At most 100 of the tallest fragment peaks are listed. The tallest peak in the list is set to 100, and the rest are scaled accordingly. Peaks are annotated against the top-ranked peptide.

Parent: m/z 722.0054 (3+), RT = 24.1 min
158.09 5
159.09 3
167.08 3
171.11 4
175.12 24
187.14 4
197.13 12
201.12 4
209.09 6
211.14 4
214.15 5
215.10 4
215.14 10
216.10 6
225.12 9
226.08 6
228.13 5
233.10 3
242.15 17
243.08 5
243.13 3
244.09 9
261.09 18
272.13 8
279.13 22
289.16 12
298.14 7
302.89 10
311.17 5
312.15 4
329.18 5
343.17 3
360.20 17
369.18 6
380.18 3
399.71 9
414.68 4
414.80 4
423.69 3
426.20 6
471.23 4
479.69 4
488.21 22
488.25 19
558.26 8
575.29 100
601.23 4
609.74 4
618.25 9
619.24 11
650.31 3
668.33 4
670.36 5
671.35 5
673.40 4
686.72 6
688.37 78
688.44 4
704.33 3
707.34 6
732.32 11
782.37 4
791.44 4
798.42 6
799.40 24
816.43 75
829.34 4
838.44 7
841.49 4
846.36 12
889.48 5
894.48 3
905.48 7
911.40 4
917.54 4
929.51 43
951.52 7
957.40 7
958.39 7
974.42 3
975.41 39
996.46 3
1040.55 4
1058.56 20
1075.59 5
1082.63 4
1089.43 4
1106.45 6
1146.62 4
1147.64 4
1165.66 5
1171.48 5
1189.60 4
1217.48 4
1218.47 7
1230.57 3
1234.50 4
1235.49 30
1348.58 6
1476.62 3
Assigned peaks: 175.12 is y1, 289.16 is y2, 360.20 is y3, 488.25 is y4, 575.29 is y5, 688.37 is y6, 816.43 is y7, 929.51 is y8, 1058.56 is y9, 1189.60 is y10, 171.11 is b1, 619.24 is b5, 732.32 is b6, 846.36 is b7, 423.69 is b7++, 975.41 is b8, 488.21 is b8++, 1106.45 is b9, 1235.49 is b10, 618.25 is b10++, 1348.58 is b11, 1476.62 is b12, 158.09 is y1-NH3, 272.13 is y2-NH3, 343.17 is y3-NH3, 471.23 is y4-NH3, 558.26 is y5-NH3, 670.36 is y6-H2O, 671.35 is y6-NH3, 798.42 is y7-H2O, 799.40 is y7-NH3, 399.71 is y7-H2O++, 1040.55 is y9-H2O, 244.09 is b4-NH3++, 601.23 is b5-H2O, 782.37 is b7-CH4SO, 829.34 is b7-NH3, 414.68 is b7-H2O++, 911.40 is b8-CH4SO, 957.40 is b8-H2O, 958.39 is b8-NH3, 479.69 is b8-NH3++, 1089.43 is b9-NH3, 1217.48 is b10-H2O, 1218.47 is b10-NH3, 609.74 is b10-NH3++, 201.12 is internal LS, 214.15 is internal IQ-CO, 215.14 is internal EI-CO, 216.10 is internal SQ, 225.12 is internal EI-H2O, 228.13 is internal LN, 233.10 is internal EM-CO, 242.15 is internal IQ, 243.08 is internal EM-H2O, 243.13 is internal EI, 261.09 is internal EM, 311.17 is internal QLS-H2O, 329.18 is internal QLS
Match: (ac)-KM(ox)EGDLNEMEIQLSQANR (probable, 85%); or anything else (outside chance, 15%)
Modifications: acetylation on the N-terminus and oxidation on M2
Elemental formula: C87H146N26O34S2
Explained intensity: 79%
Cleavages seen: 14 of 17
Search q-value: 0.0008
Precursor neutral mass: 2162.994 Da
Order not fixed by the main ion series: M2-D5

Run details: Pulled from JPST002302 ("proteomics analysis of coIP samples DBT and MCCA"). Species of origin: Mus musculus. Sample conditions: treatment: anti-MCCA antibody pull-down. Protein cleavage by trypsin. Instrument: Q Exactive; fragmentation: HCD.